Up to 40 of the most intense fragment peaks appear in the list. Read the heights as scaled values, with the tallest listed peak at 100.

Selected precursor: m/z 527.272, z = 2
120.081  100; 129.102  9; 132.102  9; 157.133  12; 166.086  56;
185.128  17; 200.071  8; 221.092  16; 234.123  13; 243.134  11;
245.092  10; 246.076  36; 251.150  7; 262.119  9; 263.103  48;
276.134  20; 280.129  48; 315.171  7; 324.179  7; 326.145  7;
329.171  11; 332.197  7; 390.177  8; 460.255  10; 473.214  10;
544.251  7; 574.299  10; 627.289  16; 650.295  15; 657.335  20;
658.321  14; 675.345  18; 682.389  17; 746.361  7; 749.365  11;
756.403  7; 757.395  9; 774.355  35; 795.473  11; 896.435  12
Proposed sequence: LAFQNTVNF (99%)
Mods: none | Theoretical neutral mass: 1052.5291 Da | Share of listed intensity explained: 57% | Bonds covered: 7 of 8 | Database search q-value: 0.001 | Species: Homo sapiens | Neutral mass: 1052.529 Da | Order not fixed by the main ion series: L1-A2
Matched peaks: [(120.081, "immonium F"), (157.133, "a2"), (166.086, "y1"), (185.128, "b2"), (262.119, "y2-H2O"), (263.103, "y2-NH3"), (276.134, "int(FQ)"), (280.129, "y2"), (332.197, "b3"), (390.177, "int(FQN)"), (460.255, "b4"), (574.299, "b5"), (657.335, "b6-H2O"), (658.321, "b6-NH3"), (675.345, "b6"), (756.403, "b7-H2O")]

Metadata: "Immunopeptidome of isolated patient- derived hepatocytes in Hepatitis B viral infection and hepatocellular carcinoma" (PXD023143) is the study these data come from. The sample under study is from Homo sapiens. The sample: extract: HLA-I bound peptides (immunoprecipitation). The peptides were not produced by a protease digestion step. Mass spectrometer Orbitrap Fusion Lumos, fragmentation HCD.